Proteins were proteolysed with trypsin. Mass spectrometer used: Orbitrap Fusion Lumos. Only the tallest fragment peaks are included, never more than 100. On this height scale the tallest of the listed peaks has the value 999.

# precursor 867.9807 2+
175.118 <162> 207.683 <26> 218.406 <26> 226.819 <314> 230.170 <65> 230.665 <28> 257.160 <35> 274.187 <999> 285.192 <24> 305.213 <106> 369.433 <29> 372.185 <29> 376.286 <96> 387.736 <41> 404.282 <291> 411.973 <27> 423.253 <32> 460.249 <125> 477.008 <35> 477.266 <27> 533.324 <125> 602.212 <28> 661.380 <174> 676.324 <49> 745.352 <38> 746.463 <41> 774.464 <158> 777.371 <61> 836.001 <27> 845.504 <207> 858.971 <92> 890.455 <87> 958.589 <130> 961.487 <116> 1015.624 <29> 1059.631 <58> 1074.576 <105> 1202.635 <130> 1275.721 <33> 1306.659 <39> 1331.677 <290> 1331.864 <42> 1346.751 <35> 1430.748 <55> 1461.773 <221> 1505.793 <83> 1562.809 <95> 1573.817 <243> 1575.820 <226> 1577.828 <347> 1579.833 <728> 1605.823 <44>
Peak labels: y1 +R 175.118 | y2 +V 274.187 | y4 +AD 460.249 | y6 +SE 676.324 | y7 +T 777.371 | y8 +L 890.455 | y9 +A 961.487 | y10 +L 1074.576 | y11 +Q 1202.635 | y12 +E 1331.677 | b1 +[TMTpro]-V 404.282 | b2 +E 533.324 | b3 +Q 661.380 | b4 +L 774.464 | b5 +A 845.504 | b6 +L 958.589 | b7 +T 1059.631 | b10 +SEA 1346.751 | b11 +D 1461.773 | y2-NH3 257.160 | y3-NH3 372.185 | a1 376.286 | p-H2O^2 858.971 | tag ion 305.213
Proposed peptide: [TMTpro]-VEQLALTSEADVR
Reliability: low, 60%
Other possibilities: [TMTpro]-VEQIALTSEADVR (very low, 35%)